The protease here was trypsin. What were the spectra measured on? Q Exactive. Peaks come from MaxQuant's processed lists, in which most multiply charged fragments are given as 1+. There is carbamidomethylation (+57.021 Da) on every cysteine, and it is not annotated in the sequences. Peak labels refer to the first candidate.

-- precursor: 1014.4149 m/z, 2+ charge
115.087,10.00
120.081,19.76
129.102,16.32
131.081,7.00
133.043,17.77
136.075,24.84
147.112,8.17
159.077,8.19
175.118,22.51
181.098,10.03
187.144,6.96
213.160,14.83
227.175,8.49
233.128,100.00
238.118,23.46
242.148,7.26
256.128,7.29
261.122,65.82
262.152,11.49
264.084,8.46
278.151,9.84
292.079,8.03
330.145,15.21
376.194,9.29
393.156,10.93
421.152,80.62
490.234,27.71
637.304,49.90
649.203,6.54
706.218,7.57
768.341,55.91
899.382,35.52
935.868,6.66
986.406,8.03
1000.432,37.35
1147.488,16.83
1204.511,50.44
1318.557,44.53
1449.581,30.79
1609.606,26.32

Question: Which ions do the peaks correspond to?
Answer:
m/z 120.081: imm. F
m/z 131.081: a2+
m/z 133.043: imm. C(cam)
m/z 136.075: imm. Y
m/z 159.077: b2+
m/z 175.118: y1+
m/z 233.128: internal PY-CO
m/z 238.118: b3-H2O+
m/z 256.128: b3+
m/z 261.122: internal PY
m/z 262.152: y2+
m/z 264.084: internal CM-CO
m/z 292.079: internal CM
m/z 376.194: y3+
m/z 393.156: internal MFN
m/z 421.152: internal PYC
m/z 490.234: y4+
m/z 637.304: y5+
m/z 768.341: y6+
m/z 899.382: y7+
m/z 1000.432: y8+
m/z 1147.488: y9+
m/z 1204.511: y10+
m/z 1318.557: y11+
m/z 1449.581: y12+
m/z 1609.606: y13+

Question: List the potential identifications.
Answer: GTPYCMNGFTMMFNNSR [99%]